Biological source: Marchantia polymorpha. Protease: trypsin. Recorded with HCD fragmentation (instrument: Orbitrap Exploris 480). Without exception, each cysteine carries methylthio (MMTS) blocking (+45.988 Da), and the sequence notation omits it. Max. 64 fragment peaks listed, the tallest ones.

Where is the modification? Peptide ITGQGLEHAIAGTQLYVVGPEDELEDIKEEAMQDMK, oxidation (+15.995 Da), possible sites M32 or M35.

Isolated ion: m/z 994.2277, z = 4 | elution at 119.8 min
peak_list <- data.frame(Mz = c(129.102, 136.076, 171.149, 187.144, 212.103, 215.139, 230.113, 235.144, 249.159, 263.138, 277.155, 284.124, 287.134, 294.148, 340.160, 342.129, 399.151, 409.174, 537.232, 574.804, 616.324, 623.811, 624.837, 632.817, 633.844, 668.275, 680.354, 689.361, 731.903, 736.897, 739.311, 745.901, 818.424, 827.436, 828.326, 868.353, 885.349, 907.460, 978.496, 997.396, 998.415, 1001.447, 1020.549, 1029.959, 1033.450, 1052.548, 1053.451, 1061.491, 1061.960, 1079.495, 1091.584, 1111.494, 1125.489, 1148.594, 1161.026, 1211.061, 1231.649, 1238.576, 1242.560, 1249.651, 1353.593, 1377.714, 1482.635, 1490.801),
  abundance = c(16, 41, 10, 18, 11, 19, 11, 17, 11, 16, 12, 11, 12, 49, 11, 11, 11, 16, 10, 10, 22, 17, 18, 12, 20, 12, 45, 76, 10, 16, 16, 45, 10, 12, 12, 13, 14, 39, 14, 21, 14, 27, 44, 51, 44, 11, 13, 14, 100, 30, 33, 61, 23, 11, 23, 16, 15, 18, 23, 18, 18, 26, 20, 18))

y2 at 294.148, y3 at 409.174 and y4 at 537.232 will fit M35 but will not fit M32. The modification lies on M35, hence ITGQGLEHAIAGTQLYVVGPEDELEDIKEEAMQDM(+15.99)K.

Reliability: high, 99%
Marked peaks:
y2 +M(+15.99)K: 294.148
y3 +D: 409.174
y4 +Q: 537.232
y5 +M: 668.275
y6 +A: 739.311
y7 +E: 868.353
y8 +E: 997.396
y9 +K: 1125.489
y10 +I: 1238.576
y11 +D: 1353.593
y12 +E: 1482.635
y17++: 1033.450
y18++ +G: 1061.960
y19++ +V: 1111.494
y20++ +V: 1161.026
y21++ +Y: 1242.560
b2 +IT: 215.139
b9: 907.460
b10 +I: 1020.549
b11 +A: 1091.584
b12 +G: 1148.594
b12++: 574.804
b13 +T: 1249.651
b14 +Q: 1377.714
b14++: 689.361
b15 +L: 1490.801
b15++: 745.901
b16++ +Y: 827.436
y1-H2O: 129.102
y9-CH4SO: 1061.491
y17-CH4SO++: 1001.447
y18-CH4SO++: 1029.959
y18-NH3++: 1053.451
y19-CH4SO++: 1079.495
b13-H2O: 1231.649
b13-H2O++: 616.324
b14-H2O++: 680.354
b15-H2O++: 736.897
a2: 187.144
int TQ-H2O: 212.103
int TQ: 230.113
int YV-CO: 235.144
int LY-CO: 249.159
int YV: 263.138
int LY: 277.155
int GPE: 284.124
int TGQ: 287.134
int PED: 342.129
int GPED: 399.151
immonium Y: 136.076